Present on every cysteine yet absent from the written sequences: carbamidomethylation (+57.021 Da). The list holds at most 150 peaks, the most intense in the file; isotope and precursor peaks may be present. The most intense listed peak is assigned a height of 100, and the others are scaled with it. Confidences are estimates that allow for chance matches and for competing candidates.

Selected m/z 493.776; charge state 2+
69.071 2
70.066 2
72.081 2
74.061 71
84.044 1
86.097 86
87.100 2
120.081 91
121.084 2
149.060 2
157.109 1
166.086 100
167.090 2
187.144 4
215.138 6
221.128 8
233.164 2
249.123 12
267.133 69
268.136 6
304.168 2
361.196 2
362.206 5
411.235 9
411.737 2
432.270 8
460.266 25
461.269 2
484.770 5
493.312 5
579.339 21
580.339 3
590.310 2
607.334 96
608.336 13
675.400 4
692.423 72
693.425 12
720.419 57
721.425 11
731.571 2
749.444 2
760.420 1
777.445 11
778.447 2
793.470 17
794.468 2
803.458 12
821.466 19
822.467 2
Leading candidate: RGFVFITF
Probability: 0.99
Mods: none
Chemical formula: C50H71N11O10
Monoisotopic mass: 985.5385 Da
Explained intensity: 95%
Cleavages seen: 5 of 7
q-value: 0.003
Species: Mus musculus
Neutral mass: 985.537 Da
Termini: one end was not made by the enzyme
Stretches of unproven order: R1-F3
What each peak is: 166.09 y1, 267.13 y2, 361.20 b3, 460.27 b4, 607.33 b5, 304.17 b5²⁺, 720.42 b6, 821.47 b7, 411.24 b7²⁺, 249.12 y2-H2O, 362.21 y3-H2O, 590.31 b5-NH3, 803.46 b7-H2O, 432.27 a4, 579.34 a5, 692.42 a6, 793.47 a7, 484.77 prec-H2O²⁺, 187.14 internal IT-CO, 215.14 internal IT, 72.08 V immonium, 74.06 T immonium, 86.10 L/I immonium, 120.08 F immonium, 87.10 L/I immonium M+1, 121.08 F immonium M+1, 167.09 y1 M+1, 268.14 y2 M+1, 411.74 b7²⁺ M+1, 461.27 b4 M+1, 580.34 a5 M+1, 608.34 b5 M+1, 693.43 a6 M+1, 721.43 b6 M+1, 794.47 a7 M+1, 822.47 b7 M+1

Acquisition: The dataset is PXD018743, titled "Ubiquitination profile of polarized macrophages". Derived from Mus musculus. Experimental condition: material: macrophages; treatment: lipopolysaccharide; extract: K-ε-GG ubiquitin remnant peptide enrichment. The peptides come from proteins digested with trypsin. Recorded with HCD fragmentation (instrument: Q Exactive).